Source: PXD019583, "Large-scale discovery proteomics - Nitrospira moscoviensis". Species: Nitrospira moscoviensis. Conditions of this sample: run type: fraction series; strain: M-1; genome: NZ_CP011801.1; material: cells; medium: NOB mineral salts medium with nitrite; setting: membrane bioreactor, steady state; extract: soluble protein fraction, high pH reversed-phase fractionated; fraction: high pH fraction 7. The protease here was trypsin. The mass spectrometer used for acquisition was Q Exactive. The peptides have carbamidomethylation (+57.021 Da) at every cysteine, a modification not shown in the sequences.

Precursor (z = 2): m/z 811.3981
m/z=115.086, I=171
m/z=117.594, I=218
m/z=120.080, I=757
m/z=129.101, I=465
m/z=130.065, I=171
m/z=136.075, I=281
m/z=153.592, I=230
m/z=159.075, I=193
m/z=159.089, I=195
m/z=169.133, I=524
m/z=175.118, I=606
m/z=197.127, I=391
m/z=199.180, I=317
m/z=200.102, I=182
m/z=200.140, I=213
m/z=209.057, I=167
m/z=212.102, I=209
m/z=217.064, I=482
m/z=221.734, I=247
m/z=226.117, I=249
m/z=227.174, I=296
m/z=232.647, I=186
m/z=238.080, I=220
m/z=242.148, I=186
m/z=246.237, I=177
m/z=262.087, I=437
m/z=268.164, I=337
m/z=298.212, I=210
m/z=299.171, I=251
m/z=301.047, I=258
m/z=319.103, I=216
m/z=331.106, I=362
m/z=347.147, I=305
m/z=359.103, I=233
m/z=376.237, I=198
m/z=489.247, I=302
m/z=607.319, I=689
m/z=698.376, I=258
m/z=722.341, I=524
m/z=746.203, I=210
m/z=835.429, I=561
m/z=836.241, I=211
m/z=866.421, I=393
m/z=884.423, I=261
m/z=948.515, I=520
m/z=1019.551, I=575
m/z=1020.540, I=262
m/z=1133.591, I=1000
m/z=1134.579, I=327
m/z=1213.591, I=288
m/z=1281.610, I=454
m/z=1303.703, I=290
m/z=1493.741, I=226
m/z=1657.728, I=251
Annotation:
mz,ion
175.12,y1 +R
607.32,y4 +TW(diox)I
722.34,y5 +D
835.43,y6 +L
948.52,y7 +L
1019.55,y8 +A
1133.59,y9 +N
1303.70,y11 +GI
262.09,b2 +M(ox)N
319.10,b3 +G
489.25,y3-NH3
359.10,b4-NH3
298.21,int(ALL)
299.17,int(INA)
159.09,Imm-W
Rank 1: M(ox)NGGINALLDTW(diox)IR
How sure: 85%
PTMs: oxidation on M1 and dioxidation on W12
Calculated mass: 1620.7930 Da
Precursor error: -7.0 ppm
Intensity explained: 37%
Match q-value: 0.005
Measured neutral mass: 1620.782 Da
Order taken from the database: M1-N2, G4-I5, T11-I13